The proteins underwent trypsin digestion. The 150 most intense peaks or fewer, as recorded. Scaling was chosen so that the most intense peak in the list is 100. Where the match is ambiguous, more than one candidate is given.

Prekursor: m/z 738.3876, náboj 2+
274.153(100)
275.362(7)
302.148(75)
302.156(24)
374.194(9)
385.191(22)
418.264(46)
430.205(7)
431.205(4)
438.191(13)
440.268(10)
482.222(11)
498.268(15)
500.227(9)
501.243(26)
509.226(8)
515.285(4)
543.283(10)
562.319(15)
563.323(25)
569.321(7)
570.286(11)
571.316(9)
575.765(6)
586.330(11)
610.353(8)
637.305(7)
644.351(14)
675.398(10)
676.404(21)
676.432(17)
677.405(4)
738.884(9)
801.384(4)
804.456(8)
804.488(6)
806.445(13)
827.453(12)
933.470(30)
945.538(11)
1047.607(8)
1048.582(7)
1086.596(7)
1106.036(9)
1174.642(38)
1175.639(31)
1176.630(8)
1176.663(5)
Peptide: [+57.0215]-MIAGLEEISGGTLK (confidence 75%) or M[+57.0215]IAGLEEISGGTLK (confidence 10%) or other (confidence 15%)
Measured neutral mass: 1474.761 Da
Ion assignments, assuming the first: a2 274.15; b2 302.16; y4 418.26; b4 430.21; b4 iso1 431.21; y10-NH3++ 515.29; y6 562.32; y13++ 644.35; y7 675.40; b7 801.38; y8 804.46; y9 933.47; y12 1174.64; y12 iso1 1175.64